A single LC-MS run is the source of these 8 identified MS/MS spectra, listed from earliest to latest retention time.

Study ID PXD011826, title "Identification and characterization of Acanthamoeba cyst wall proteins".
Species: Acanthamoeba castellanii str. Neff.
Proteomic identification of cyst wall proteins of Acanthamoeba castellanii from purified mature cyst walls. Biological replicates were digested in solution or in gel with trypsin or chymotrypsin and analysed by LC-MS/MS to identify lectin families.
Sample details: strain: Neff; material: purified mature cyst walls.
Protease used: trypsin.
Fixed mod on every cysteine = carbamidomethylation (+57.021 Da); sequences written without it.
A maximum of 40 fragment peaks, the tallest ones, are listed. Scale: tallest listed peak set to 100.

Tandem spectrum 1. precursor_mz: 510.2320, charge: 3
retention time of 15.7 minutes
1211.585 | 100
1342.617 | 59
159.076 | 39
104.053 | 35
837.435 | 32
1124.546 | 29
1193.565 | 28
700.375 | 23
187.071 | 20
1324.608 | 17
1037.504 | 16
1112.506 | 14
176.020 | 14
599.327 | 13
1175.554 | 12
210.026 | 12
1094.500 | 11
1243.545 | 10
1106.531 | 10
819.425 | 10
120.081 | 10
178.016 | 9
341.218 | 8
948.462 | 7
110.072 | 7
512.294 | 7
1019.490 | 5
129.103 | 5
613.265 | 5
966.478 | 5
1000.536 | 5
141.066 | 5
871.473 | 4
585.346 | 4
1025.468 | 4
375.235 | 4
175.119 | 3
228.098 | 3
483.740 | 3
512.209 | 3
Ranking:
#1 DAMSSAEHTSHTRV	0.99
Backbone bonds with an ion: 10 of 13
Fragment assignments: 104.053 imm. M, 110.072 imm. H, 159.076 a2, 187.071 b2, 375.235 y3, 483.740 y8²⁺, 512.294 y4, 599.327 y5, 700.375 y6, 819.425 y7-H2O, 837.435 y7, 948.462 y8-H2O, 966.478 y8, 1037.504 y9, 1106.531 y10-H2O, 1124.546 y10, 1193.565 y11-H2O, 1211.585 y11, 1324.608 y12-H2O, 1342.617 y12

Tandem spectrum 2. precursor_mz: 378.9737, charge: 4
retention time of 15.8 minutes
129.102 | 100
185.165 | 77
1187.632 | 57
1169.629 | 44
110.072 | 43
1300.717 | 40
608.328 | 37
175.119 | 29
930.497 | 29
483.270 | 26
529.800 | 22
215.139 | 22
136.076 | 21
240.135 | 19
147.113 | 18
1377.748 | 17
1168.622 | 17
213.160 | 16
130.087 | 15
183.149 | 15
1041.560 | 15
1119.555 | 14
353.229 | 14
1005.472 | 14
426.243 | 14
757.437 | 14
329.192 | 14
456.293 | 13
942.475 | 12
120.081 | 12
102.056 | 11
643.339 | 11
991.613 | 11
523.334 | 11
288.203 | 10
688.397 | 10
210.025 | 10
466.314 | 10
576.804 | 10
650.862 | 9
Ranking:
#1 LVLEKNQGDKLQK	0.99
Backbone bonds with an ion: 6 of 12
Fragment assignments: 102.056 imm. E, 129.102 y1-H2O, 130.087 y1-NH3, 147.113 y1, 185.165 a2, 213.160 b2, 529.800 y9²⁺, 650.862 y11²⁺, 688.397 y6, 930.497 y8, 1041.560 y9-NH3, 1169.629 y10-H2O, 1187.632 y10, 1300.717 y11

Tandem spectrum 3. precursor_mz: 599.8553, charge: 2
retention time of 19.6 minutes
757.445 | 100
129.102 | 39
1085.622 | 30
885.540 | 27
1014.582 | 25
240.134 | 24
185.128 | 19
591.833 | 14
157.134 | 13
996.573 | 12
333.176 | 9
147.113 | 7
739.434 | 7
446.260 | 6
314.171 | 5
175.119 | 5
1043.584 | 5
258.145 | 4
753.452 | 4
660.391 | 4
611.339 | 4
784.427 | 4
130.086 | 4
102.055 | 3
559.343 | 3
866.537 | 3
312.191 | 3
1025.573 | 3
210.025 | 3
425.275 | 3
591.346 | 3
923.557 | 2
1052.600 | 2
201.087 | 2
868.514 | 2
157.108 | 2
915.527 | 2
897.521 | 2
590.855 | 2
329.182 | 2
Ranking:
#1 LAEKPTLLGEK	0.99
Backbone bonds with an ion: 10 of 10
Fragment assignments: 102.055 imm. E, 129.102 y1-H2O, 130.086 y1-NH3, 147.113 y1, 157.134 a2, 185.128 b2, 201.087 int. AE, 258.145 y2-H2O, 312.191 int. PTL, 314.171 b3, 329.182 int. AEK, 333.176 y3, 425.275 int. PTLL, 446.260 y4, 559.343 y5, 590.855 p-H2O²⁺, 591.346 p-NH3²⁺, 611.339 int. PTLLGE, 660.391 y6, 739.434 y7-H2O, 753.452 b7, 757.445 y7, 866.537 b8, 868.514 y8-NH3, 885.540 y8, 923.557 b9, 996.573 y9-H2O, 1014.582 y9, 1052.600 b10, 1085.622 y10
Likely also present: RQAVLSELQR (2+), giving 175.119 y1, 784.427 b7, 897.521 b8, 915.527 y8, 1025.573 b9, 1043.584 y9

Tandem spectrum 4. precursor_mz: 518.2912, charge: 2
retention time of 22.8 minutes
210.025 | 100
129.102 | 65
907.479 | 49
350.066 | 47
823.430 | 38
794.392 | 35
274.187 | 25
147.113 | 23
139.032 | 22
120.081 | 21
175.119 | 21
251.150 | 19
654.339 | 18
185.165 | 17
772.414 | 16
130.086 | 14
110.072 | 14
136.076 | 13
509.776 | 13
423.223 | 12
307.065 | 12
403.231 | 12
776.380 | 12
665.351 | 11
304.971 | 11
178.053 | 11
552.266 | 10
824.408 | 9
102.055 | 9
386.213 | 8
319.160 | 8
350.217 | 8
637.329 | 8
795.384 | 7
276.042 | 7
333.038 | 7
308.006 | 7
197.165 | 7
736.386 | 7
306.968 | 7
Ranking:
#1 KLEIEFEK	0.99
Backbone bonds with an ion: 6 of 7
Fragment assignments: 102.055 imm. E, 120.081 imm. F, 129.102 y1-H2O, 130.086 y1-NH3, 147.113 y1, 423.223 y3, 509.776 p-NH3²⁺, 552.266 y4, 665.351 y5, 776.380 y6-H2O, 794.392 y6, 907.479 y7

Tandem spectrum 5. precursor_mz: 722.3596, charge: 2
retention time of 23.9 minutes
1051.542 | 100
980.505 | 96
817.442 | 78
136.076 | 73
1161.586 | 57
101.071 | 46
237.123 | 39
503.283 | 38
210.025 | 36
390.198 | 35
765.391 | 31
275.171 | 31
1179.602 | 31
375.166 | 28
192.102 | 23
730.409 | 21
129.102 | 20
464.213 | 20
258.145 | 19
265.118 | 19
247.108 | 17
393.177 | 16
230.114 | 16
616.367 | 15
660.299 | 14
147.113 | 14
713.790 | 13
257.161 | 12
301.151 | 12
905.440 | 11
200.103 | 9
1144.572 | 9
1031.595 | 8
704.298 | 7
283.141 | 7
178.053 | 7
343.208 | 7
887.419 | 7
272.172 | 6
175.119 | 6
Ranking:
#1 YTQAYSNILDQK	0.99
Backbone bonds with an ion: 10 of 11
Fragment assignments: 101.071 imm. Q, 129.102 y1-H2O, 136.076 imm. Y, 147.113 y1, 200.103 int. QA, 230.114 int. TQ, 237.123 a2, 247.108 b2-H2O, 257.161 y2-H2O, 258.145 y2-NH3, 265.118 b2, 275.171 y2, 283.141 int. TQA-H2O, 301.151 int. TQA, 375.166 b3-H2O, 390.198 y3, 393.177 b3, 464.213 b4, 503.283 y4, 616.367 y5, 730.409 y6, 817.442 y7, 980.505 y8, 1051.542 y9, 1161.586 y10-H2O, 1179.602 y10

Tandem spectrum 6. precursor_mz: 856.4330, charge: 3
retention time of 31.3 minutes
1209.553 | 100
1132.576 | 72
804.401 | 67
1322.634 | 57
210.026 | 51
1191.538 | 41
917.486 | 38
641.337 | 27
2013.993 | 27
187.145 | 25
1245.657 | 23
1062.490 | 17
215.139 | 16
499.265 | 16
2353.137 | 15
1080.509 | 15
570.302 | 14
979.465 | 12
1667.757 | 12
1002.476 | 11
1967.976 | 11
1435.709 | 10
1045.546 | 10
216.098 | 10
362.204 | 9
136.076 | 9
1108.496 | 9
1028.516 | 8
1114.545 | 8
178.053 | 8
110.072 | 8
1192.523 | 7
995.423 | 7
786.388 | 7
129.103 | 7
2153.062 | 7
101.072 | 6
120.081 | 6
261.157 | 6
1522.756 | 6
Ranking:
#1 TLAENAGHNATEIISQLYAAHTGGK	0.99
Backbone bonds with an ion: 16 of 24
Fragment assignments: 101.072 imm. Q, 110.072 imm. H, 129.103 y1-H2O, 136.076 imm. Y, 187.145 a2, 215.139 b2, 216.098 int. SQ, 261.157 y3, 362.204 y4, 499.265 y5, 570.302 y6, 641.337 y7, 786.388 y8-H2O, 804.401 y8, 917.486 y9, 979.465 b10, 1028.516 y10-NH3, 1045.546 y10, 1062.490 b11-H2O, 1080.509 b11, 1132.576 y11, 1191.538 b12-H2O, 1192.523 b12-NH3, 1209.553 b12, 1245.657 y12, 1322.634 b13, 1435.709 b14, 1522.756 b15, 1967.976 y19, 2153.062 y21, 2353.137 y23

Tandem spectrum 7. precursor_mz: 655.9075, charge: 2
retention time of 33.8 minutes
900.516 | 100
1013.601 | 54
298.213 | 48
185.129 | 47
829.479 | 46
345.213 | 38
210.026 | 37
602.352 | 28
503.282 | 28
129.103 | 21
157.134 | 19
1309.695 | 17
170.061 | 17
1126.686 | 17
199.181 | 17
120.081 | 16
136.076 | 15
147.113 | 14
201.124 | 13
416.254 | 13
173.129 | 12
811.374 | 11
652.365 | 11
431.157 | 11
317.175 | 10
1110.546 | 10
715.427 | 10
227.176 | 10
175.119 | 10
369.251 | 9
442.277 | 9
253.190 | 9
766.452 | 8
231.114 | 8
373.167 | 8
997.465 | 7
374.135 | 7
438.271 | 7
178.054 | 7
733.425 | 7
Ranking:
#1 LALLANLVSAPTK	0.99
Backbone bonds with an ion: 9 of 12
Fragment assignments: 129.103 y1-H2O, 147.113 y1, 157.134 a2, 185.129 b2, 199.181 int. LL-CO, 227.176 int. LL, 298.213 b3, 345.213 y3, 369.251 int. ALLA, 416.254 y4, 503.282 y5, 602.352 y6, 829.479 y8, 900.516 y9, 1013.601 y10, 1126.686 y11

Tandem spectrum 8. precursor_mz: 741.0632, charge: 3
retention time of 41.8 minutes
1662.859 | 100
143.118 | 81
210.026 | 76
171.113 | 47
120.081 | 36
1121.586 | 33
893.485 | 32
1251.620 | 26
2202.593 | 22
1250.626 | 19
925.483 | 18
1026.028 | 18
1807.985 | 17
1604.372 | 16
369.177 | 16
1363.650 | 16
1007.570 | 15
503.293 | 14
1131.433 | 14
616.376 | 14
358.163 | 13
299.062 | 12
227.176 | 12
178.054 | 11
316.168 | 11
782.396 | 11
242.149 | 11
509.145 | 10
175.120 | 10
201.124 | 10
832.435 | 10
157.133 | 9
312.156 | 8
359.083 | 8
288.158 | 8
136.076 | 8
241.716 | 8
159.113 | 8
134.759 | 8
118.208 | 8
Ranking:
#1 GITTSVVAELEDIYNLAEKR	0.90
Backbone bonds with an ion: 9 of 19
Fragment assignments: 136.076 imm. Y, 143.118 a2, 171.113 b2, 175.120 y1, 503.293 y4, 616.376 y5, 782.396 y13²⁺, 893.485 y7, 1026.028 y18²⁺, 1121.586 y9, 1250.626 y10, 1251.620 y10 13C, 1662.859 y14